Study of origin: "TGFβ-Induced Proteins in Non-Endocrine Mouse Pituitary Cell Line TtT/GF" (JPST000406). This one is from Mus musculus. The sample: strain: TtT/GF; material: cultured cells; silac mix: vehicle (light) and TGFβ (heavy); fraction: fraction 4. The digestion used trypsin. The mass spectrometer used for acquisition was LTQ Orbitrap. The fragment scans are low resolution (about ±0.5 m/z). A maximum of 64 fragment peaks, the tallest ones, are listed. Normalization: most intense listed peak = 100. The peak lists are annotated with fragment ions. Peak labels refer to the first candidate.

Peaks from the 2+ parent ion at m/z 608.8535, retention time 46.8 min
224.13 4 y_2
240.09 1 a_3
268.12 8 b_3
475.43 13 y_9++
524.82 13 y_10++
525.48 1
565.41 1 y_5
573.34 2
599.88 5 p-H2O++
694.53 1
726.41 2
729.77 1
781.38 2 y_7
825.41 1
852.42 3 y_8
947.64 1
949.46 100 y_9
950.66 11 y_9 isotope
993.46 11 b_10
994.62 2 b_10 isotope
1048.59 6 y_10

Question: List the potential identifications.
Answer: APVPASELLDAK[+6.0201]
Match probability: 90%

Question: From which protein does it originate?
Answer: Plectin (Plec, Q9QXS1), residues 3454 to 3465.

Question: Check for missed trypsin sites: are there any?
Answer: No site was missed.